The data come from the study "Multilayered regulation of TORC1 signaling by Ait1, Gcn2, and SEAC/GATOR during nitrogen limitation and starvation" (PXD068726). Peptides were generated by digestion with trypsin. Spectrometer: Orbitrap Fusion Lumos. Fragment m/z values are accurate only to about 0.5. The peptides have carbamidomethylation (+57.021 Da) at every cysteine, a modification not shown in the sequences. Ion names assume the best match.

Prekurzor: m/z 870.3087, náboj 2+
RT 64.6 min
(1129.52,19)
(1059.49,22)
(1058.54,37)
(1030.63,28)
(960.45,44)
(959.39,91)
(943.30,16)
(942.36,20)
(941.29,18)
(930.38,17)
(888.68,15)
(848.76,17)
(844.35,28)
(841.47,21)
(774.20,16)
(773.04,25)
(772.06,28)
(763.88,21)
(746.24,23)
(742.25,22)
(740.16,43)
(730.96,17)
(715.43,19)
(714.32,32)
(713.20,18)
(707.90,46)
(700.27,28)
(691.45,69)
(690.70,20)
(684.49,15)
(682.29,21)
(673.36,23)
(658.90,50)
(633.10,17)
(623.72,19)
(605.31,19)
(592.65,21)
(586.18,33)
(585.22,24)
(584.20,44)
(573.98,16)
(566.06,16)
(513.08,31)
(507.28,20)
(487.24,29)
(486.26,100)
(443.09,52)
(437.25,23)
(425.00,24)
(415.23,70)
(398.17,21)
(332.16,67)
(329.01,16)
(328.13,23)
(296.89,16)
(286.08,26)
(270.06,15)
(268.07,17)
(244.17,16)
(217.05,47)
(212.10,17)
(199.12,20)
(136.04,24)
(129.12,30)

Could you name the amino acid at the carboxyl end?
Glutamate, symbol E.

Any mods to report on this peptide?
Yes, it is modified: phosphorylation on T11 and phosphorylation on S13.

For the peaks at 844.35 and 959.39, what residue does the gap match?
The spacing comes out at 115.04. That corresponds to aspartate (D), residue mass 115.03.

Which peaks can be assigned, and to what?
217.05 = y2-H3PO4 | 328.13 = b3 | 332.16 = y3-H3PO4 | 513.08 = y4-H3PO4 | 584.20 = y5-H3PO4 | 586.18 = b5 | 682.29 = y5 | 844.35 = b7 | 941.29 = b8-H2O | 942.36 = b8-NH3 | 959.39 = b8 | 960.45 = b8 isotope | 1058.54 = b9 | 1059.49 = b9 isotope | 1129.52 = b10

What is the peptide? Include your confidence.
KAQEEEEDVAT[Phospho]DS[Phospho]E, probability 99%

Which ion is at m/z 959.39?
m/z 959.39 represents b8, namely the first 8 residues (KAQEEEED), charge 1+.

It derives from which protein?
Protein YRO2 (YRO2, P38079), residues 331 to 344.

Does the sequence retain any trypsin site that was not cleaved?
1 altogether: after K1.

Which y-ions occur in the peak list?
y5.